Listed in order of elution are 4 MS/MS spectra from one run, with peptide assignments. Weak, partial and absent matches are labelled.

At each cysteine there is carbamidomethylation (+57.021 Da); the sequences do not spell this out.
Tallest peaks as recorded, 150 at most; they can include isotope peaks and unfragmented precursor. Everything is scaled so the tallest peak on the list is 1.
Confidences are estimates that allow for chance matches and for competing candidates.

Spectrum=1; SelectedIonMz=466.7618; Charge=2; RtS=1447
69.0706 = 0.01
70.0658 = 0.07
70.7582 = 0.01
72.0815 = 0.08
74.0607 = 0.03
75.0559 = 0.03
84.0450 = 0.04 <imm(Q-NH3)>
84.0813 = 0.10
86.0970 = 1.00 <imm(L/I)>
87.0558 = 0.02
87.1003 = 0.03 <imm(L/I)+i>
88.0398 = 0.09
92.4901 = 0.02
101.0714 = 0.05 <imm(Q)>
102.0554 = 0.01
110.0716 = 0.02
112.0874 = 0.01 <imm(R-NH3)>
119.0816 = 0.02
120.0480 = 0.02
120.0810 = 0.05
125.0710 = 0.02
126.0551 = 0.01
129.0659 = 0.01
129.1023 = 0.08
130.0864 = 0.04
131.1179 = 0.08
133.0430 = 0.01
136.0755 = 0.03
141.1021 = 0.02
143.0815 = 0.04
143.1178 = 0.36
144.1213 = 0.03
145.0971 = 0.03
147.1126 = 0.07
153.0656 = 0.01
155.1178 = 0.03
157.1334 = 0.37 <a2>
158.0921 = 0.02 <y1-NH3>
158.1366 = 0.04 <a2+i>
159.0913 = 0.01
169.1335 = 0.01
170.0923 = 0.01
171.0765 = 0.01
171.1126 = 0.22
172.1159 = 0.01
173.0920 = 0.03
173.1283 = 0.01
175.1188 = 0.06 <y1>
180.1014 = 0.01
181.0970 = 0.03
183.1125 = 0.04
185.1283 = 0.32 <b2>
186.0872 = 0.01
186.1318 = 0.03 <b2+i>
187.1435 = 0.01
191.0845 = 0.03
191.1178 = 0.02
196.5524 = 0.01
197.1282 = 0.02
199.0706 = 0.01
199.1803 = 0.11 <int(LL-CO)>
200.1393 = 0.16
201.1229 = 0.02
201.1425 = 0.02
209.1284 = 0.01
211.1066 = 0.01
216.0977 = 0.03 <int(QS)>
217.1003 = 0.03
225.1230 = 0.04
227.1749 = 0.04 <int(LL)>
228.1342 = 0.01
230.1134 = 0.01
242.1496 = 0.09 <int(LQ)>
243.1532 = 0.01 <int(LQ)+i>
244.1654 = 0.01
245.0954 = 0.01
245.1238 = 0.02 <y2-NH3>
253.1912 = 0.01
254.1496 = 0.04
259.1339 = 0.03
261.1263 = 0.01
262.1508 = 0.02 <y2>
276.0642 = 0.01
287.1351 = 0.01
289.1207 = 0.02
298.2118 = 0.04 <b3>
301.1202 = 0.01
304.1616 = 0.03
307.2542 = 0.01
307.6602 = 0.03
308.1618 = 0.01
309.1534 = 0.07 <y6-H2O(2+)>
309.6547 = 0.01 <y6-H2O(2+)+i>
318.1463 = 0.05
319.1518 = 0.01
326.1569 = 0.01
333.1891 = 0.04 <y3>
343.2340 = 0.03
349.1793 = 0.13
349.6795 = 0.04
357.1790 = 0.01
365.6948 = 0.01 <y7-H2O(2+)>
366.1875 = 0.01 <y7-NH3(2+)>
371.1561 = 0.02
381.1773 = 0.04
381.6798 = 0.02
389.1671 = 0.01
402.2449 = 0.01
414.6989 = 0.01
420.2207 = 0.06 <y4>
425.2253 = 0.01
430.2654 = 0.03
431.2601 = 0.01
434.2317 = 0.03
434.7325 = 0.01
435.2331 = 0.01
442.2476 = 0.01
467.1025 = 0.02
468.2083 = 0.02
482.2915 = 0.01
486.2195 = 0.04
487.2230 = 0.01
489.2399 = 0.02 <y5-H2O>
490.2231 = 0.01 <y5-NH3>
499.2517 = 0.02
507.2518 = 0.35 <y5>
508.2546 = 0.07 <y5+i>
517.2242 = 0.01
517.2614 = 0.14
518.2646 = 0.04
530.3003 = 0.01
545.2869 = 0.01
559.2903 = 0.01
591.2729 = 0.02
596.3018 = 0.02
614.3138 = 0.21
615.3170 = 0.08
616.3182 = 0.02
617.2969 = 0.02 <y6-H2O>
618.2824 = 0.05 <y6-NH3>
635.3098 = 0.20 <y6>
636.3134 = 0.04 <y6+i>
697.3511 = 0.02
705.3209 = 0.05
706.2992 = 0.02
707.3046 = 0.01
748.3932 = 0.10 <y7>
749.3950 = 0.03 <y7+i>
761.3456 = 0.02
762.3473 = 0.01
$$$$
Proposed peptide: ALLQSSASR
Conf.: very high
Lower-ranked matches: none
Error: +0.4 ppm
Intensity explained: 47%
Stretches of unproven order: A1-L2
Probable second peptide in the scan: GIM[+15.9949]PPGSEK (2+, m/z 466.23): y1 147.1126, b2 171.1126, b3 318.1463, y5 517.2614, y6 614.3138, y7 761.3456

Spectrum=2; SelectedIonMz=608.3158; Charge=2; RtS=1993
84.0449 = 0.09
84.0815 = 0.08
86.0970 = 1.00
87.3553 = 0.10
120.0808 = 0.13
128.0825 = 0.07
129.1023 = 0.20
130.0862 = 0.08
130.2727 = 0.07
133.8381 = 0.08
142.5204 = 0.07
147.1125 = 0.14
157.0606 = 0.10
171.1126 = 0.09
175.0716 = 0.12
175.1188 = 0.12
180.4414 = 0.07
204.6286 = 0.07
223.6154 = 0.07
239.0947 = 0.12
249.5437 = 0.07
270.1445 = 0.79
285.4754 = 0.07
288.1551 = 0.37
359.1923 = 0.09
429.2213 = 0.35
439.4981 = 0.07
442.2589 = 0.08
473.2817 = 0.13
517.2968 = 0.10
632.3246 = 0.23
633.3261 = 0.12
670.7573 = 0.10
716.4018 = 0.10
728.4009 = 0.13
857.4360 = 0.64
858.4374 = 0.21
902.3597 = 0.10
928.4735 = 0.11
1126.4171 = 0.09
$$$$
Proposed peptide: no confident match

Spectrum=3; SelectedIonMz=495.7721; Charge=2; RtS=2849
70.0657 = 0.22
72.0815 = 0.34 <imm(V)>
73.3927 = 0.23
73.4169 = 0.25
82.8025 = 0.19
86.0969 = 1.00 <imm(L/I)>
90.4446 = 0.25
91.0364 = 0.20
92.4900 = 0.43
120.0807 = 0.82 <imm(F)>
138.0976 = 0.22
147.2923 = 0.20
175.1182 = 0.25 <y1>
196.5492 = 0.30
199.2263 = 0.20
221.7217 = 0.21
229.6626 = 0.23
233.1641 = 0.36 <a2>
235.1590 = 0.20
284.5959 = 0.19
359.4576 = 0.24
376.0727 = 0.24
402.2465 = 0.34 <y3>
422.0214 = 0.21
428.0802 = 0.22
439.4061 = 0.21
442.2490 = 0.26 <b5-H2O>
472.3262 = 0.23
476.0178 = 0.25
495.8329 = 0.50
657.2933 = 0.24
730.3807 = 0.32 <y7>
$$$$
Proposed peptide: LFGAAEVQR
Conf.: very low
Lower-ranked matches: none

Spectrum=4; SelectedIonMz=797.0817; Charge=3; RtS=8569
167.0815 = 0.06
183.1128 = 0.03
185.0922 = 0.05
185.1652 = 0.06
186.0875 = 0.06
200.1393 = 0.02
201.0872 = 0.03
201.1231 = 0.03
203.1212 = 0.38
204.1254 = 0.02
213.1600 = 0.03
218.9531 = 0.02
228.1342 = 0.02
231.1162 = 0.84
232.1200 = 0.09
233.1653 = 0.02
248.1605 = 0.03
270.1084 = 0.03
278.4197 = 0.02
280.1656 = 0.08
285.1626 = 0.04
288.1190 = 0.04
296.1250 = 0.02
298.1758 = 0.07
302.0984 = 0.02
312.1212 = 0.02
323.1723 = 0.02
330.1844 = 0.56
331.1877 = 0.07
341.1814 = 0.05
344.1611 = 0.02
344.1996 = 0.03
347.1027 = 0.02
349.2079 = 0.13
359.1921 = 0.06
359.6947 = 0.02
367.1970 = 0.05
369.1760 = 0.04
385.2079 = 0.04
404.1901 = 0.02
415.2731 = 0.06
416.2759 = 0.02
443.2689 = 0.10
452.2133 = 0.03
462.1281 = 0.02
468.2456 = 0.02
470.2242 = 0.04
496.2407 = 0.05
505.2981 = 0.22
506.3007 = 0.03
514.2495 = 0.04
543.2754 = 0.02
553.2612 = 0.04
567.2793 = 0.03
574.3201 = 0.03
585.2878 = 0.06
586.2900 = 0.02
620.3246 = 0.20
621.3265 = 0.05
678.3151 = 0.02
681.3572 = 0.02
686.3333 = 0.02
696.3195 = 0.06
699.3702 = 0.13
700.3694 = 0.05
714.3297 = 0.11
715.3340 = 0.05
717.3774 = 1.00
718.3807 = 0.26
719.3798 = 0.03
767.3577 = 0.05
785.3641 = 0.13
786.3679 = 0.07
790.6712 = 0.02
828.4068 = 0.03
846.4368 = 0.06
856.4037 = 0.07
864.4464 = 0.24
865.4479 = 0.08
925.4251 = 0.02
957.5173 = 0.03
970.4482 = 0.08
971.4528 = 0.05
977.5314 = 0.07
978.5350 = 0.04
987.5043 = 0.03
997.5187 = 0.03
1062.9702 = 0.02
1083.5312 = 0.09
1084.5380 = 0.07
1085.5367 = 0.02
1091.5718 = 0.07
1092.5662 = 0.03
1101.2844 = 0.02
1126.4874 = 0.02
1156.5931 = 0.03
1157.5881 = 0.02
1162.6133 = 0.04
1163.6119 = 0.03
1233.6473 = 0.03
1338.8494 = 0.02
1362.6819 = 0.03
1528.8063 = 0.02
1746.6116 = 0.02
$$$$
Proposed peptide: none found

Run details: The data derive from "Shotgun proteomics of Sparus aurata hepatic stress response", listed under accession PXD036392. Species of origin: Sparus aurata. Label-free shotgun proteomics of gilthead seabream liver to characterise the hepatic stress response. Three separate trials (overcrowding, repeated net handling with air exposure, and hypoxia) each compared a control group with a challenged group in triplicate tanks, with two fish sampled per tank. Liver proteins extracted in urea/thiourea/CHAPS, cleaned up, SP3 digestion with Trypsin/LysC; 500 ng peptides on nanoLC (50 cm C18 EASY-Spray) coupled to Q Exactive, positive-mode DDA top-10 HCD, label-free. Recorded for this sample: material: liver; trial: net handling; time: 45 days. Protease used: trypsin. These spectra were measured on Q Exactive.